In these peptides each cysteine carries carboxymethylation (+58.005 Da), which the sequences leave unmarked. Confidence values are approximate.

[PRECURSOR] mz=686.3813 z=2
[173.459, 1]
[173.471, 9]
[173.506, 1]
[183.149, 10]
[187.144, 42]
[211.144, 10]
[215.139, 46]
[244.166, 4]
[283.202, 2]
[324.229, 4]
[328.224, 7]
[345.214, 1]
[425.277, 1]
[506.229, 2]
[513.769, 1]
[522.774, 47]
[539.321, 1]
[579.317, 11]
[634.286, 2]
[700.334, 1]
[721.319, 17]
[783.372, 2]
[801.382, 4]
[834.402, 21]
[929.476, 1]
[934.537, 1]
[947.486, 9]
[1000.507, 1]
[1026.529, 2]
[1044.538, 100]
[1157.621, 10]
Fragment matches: 244.166 (y2+ +PK); 345.214 (y3+ +T); 506.229 (y4+ +C); 634.286 (y5+ +Q); 721.319 (y6+ +S); 834.402 (y7+ +I); 947.486 (y8+ +L); 1044.538 (y9+ +P); 522.774 (y9++); 1157.621 (y10+ +I); 579.317 (y10++); 215.139 (b2+ +TI); 328.224 (b3+ +I); 425.277 (b4+ +P); 929.476 (y8-H2O+); 1026.529 (y9-H2O+); 513.769 (y9-H2O++); 187.144 (a2+); 183.149 (int(IP-CO)); 211.144 (int(IP)); 324.229 (int(IIP)); 539.321 (int(PLISQ)); 700.334 (int(PLISQC))
Candidate: TIIPLISQCTPK
Assignment confidence: confident
Monoisotopic mass: 1370.7479 Da
Error: +0.1 ppm
Matched intensity: 95%
Order taken from the database: T1-I2, P11-K12

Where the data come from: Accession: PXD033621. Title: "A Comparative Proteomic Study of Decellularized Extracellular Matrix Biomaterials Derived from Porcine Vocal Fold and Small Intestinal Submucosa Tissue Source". Sampled organism(s): Sus scrofa. Conditions of this sample: material: vocal fold; treatment: native (not decellularized). The proteins were cleaved with trypsin. Instrument used: Orbitrap Fusion.